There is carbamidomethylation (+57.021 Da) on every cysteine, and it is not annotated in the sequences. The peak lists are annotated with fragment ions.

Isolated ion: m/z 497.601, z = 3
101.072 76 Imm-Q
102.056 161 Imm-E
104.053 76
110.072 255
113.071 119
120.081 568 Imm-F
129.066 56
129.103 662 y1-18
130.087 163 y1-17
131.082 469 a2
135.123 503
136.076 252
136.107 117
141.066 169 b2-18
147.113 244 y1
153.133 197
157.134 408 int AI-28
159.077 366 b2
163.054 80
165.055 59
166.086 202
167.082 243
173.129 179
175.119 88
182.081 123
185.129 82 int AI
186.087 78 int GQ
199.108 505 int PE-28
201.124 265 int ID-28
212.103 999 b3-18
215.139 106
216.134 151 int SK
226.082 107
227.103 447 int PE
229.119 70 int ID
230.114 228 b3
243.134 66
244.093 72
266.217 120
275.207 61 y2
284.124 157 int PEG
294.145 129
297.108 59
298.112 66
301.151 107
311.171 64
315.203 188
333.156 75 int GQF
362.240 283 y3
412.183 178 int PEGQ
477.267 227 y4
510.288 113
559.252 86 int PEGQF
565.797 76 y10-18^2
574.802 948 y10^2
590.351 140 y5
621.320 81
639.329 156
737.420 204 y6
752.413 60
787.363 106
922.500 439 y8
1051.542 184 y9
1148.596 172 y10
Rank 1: ASAIPEGQFIDSKK [0.99]
Calculated mass: 1489.7777 Da
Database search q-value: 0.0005
Observed mass: 1489.781 Da
Residues whose order the peaks leave open: A1-S2, G7-Q8

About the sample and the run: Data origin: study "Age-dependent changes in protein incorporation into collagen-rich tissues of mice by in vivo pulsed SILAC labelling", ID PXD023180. organism=Mus musculus. Experimental condition: treatment: pulsed SILAC heavy lysine diet. Digestion protease: trypsin. The peptide ions were fragmented by HCD.